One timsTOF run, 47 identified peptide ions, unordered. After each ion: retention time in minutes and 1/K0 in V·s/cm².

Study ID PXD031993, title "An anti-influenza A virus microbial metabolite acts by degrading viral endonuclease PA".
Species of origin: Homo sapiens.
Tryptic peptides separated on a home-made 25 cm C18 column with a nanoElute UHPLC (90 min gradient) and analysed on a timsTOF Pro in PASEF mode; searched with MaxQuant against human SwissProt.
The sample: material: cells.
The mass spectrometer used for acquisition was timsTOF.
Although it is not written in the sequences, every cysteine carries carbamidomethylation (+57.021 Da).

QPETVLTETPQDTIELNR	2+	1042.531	65.9	1.214
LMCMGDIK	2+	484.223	32.5	0.839
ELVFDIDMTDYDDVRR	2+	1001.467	66.4	1.232
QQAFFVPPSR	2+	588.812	40.0	0.895
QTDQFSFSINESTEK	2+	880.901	37.7	1.146
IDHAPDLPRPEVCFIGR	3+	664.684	48.4	0.927
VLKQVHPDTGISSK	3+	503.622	9.8	0.856
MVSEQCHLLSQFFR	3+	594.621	61.9	0.832
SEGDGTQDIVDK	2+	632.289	12.8	0.906
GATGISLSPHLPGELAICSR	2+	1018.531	59.0	1.264
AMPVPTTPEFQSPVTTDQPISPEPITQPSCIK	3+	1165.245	69.6	1.134
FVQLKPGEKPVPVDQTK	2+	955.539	25.3	1.172
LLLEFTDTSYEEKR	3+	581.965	50.6	0.865
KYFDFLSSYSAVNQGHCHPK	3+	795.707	43.9	1.041
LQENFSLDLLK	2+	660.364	66.6	0.983
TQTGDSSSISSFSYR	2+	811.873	30.7	1.050
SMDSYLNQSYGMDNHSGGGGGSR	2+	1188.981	32.1	1.234
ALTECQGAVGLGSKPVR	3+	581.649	24.1	0.902
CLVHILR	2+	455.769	28.1	0.847
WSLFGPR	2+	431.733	55.9	0.775
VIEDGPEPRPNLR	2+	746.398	20.3	1.022
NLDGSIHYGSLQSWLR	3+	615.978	61.4	0.840
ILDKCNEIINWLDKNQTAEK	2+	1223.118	55.0	1.339
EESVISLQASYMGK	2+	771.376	49.6	1.032
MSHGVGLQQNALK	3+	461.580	17.5	0.777
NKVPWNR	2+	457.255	11.6	0.797
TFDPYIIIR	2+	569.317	63.6	0.903
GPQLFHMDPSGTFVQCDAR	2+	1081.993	53.1	1.250
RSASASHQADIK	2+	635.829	6.2	0.948
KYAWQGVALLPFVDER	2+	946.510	77.3	1.152
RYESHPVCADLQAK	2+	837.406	11.0	1.079
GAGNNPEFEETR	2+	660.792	13.4	0.952
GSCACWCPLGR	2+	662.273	35.6	0.942
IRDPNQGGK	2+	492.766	6.2	0.823
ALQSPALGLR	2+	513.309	36.6	0.853
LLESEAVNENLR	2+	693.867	32.3	0.997
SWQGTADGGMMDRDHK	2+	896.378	16.0	1.103
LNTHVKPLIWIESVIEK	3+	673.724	73.9	0.879
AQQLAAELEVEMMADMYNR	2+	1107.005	81.3	1.249
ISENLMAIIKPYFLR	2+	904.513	81.9	1.213
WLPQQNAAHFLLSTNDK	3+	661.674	55.1	0.877
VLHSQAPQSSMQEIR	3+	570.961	17.8	0.840
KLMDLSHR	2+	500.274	11.3	0.855
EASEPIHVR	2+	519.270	11.0	0.859
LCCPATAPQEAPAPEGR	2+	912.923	22.2	1.097
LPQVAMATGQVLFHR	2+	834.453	57.3	1.168
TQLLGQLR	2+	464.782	33.8	0.839